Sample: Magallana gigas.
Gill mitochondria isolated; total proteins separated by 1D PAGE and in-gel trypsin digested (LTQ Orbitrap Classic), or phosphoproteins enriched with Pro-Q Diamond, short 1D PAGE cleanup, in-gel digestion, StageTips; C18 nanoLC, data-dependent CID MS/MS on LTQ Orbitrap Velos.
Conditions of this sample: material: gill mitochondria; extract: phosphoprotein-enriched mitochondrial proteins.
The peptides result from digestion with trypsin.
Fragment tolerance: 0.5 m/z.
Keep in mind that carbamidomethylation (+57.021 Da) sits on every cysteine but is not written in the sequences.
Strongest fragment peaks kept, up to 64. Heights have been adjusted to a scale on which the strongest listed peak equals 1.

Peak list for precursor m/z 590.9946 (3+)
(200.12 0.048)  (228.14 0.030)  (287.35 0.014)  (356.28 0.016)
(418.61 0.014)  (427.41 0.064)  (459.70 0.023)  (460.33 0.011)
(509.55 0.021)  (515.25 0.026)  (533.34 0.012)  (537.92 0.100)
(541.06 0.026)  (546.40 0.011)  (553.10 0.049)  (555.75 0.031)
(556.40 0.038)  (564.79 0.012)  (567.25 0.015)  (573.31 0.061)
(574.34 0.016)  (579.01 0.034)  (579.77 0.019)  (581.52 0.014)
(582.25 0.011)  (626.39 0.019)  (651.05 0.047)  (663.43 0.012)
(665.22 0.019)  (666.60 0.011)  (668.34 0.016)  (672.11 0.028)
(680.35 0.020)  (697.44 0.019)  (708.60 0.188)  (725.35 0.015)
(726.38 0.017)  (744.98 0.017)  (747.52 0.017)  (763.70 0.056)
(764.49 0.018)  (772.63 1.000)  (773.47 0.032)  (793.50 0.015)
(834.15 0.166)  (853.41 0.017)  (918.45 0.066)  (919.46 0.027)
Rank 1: NIQDLLRPTFPGMLR
Certainty: strong, 90%
PTMs: none
Chemical formula: C79H131N23O21S
Calculated monoisotopic mass: 1769.9611 Da
Precursor error: +0.5 ppm
Backbone bonds with an ion: 7 of 14
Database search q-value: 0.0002
Order not shown by the fragments: P8-F10, P11-R15
Marked peaks:
(200.12 0.048)(a2)  (228.14 0.030)(b2)  (287.35 0.014)(unassigned)  (356.28 0.016)(unassigned)
(418.61 0.014)(unassigned)  (427.41 0.064)(b7^2)  (459.70 0.023)(y8^2)  (460.33 0.011)(unassigned)
(509.55 0.021)(unassigned)  (515.25 0.026)(unassigned)  (533.34 0.012)(unassigned)  (537.92 0.100)(y9^2)
(541.06 0.026)(unassigned)  (546.40 0.011)(unassigned)  (553.10 0.049)(y14^3)  (555.75 0.031)(unassigned)
(556.40 0.038)(unassigned)  (564.79 0.012)(unassigned)  (567.25 0.015)(unassigned)  (573.31 0.061)(y5)
(574.34 0.016)(y5 M+1)  (579.01 0.034)(unassigned)  (579.77 0.019)(unassigned)  (581.52 0.014)(unassigned)
(582.25 0.011)(unassigned)  (626.39 0.019)(unassigned)  (651.05 0.047)(y11^2)  (663.43 0.012)(unassigned)
(665.22 0.019)(unassigned)  (666.60 0.011)(unassigned)  (668.34 0.016)(unassigned)  (672.11 0.028)(unassigned)
(680.35 0.020)(b6-NH3)  (697.44 0.019)(unassigned)  (708.60 0.188)(y12^2)  (725.35 0.015)(unassigned)
(726.38 0.017)(unassigned)  (744.98 0.017)(unassigned)  (747.52 0.017)(unassigned)  (763.70 0.056)(unassigned)
(764.49 0.018)(unassigned)  (772.63 1.000)(y13^2)  (773.47 0.032)(unassigned)  (793.50 0.015)(unassigned)
(834.15 0.166)(unassigned)  (853.41 0.017)(unassigned)  (918.45 0.066)(y8)  (919.46 0.027)(y8 M+1)